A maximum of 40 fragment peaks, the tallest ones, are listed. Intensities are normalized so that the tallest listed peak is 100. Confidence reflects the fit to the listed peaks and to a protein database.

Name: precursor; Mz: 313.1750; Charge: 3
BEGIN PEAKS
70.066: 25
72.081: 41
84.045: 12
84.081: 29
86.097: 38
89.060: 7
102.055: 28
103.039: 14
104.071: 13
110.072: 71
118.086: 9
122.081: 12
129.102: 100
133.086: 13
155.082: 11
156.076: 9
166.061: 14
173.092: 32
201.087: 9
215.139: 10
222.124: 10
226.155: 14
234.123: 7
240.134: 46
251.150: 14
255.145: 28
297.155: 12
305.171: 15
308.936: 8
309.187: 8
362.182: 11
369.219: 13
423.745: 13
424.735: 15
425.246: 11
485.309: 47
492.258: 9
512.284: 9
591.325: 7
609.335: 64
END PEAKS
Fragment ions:
118.086: y1
255.145: y2
425.246: y4
512.284: y5
609.335: y6
305.171: y6^2
369.219: y7^2
201.087: b2
591.325: y6-18
424.735: y8-18^2
173.092: a2
226.155: int. KP
251.150: int. IH
492.258: int. PSGIH
70.066: imm. P
72.081: imm. V
84.045: imm. E-18
84.081: imm. K-17
86.097: imm. L/I
102.055: imm. E
110.072: imm. H
Best match: AEKPSGIHV
Conf.: high, 99%
Calculated monoisotopic mass: 936.5029 Da; Precursor mass error: +0.3 ppm; Source protein: DBH-like monooxygenase protein 1 (MOXD1, Q6UVY6); Protein positions: 375-383; Precursor neutral mass: 936.503 Da; Order not fixed by the main ion series: A1-E2, G6-I7

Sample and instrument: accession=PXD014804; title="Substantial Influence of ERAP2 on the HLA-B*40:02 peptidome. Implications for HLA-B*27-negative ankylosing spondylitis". The material is from Homo sapiens. Conditions of this sample: strain: HMy2.C1R transfected with HLA-B*40:02; material: B lymphoblastoid cells; extract: HLA class I-bound peptides (W6/32 immunoaffinity, acid elution). No protease was added before measurement. Fragmentation was carried out by HCD, with Q Exactive as the instrument.